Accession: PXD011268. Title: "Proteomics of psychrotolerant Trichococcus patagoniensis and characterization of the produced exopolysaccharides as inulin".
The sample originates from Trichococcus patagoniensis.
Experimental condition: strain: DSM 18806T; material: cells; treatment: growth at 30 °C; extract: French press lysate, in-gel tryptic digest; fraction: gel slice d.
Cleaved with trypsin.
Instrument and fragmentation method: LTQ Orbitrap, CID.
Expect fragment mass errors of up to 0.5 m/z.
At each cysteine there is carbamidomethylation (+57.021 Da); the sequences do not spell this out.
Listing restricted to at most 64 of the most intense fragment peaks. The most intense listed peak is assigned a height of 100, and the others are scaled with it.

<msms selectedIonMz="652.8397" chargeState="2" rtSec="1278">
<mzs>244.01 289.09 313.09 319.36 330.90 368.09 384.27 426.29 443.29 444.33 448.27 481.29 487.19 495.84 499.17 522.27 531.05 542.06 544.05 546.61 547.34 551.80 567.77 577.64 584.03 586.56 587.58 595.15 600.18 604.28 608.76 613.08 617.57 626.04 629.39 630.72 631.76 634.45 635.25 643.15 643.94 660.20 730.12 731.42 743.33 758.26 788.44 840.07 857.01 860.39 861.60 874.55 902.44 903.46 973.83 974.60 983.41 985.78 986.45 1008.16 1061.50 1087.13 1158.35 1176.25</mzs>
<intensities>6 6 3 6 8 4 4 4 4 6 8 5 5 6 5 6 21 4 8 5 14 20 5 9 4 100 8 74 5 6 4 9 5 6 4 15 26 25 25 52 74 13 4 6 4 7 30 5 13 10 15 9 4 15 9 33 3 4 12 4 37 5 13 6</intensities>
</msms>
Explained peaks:
m/z 244.01: b(2)
m/z 313.09: b(3)-H2O
m/z 384.27: b(4)-H2O
m/z 448.27: y(4)
m/z 499.17: b(5)-H2O
m/z 547.34: y(5)
m/z 586.56: y(11)-H2O++
m/z 595.15: y(11)++
m/z 643.94: precursor-H2O++
m/z 660.20: y(6)
m/z 758.26: b(7)
m/z 788.44: y(7)
m/z 903.46: y(8)
m/z 974.60: y(9)
m/z 986.45: b(9)
m/z 1061.50: y(10)
m/z 1158.35: b(11)
Putative IDs:
- DQSADKIVETAK: firm
Molecular formula: C54H93N15O22 | Calculated monoisotopic mass: 1303.6620 Da | Explained intensity: 51% | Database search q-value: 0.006 | Protein: Small ribosomal subunit protein uS10 (rpsJ, A0A2T5IPA1) | Species: Trichococcus patagoniensis | Neutral mass: 1303.665 Da | Stretches of unproven order: T10-A11